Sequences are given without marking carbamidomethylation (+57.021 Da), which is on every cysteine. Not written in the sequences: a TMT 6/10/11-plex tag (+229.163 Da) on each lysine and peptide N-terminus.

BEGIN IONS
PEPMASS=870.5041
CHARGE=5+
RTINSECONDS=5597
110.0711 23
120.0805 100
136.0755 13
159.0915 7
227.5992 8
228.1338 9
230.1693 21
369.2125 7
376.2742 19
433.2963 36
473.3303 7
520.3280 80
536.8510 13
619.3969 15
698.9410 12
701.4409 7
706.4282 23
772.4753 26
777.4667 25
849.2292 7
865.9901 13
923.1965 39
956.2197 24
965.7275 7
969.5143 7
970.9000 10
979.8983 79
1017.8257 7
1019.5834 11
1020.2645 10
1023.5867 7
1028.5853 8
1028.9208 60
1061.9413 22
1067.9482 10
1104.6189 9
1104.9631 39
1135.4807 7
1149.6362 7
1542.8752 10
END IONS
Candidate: AGLMLKPQVFPLTVTNRPVMDVAFVQFLASVSGK [90%]
PTMs: only the fixed ones
Intensity explained: 73%
Cleavages seen: 14 of 33
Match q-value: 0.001
Protein: BOS complex subunit NOMO1 (Nomo1, Q6GQT9)
Protein positions: 467-500
Order not shown by the fragments: A1-K6, P7-V9, P11-D21, Q26-L28
Interpreted peaks: imm. F (120.0805), int QV (228.1338), whole tag (230.1693), y_1 (376.2742), y_2 (433.2963), y_3 (520.3280), b_6^2+ (536.8510), y_4 (619.3969), b_9^2+ (698.9410), y_5 (706.4282), b_10^2+ (772.4753), y_6 (777.4667), b_21^3+ (923.1965), b_22^3+ (956.2197), b_23^3+ (979.8983), b_24^3+ (1028.9208), b_25^3+ (1061.9413), b_24^2+ (1542.8752)

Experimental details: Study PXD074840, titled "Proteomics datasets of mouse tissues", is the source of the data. Derived from Mus musculus. Experimental condition: strain: C57BL/6N; sex: male and female mixed in TMT set. The protease here was trypsin. Note that the data were acquired on Orbitrap Exploris 240 with HCD fragmentation.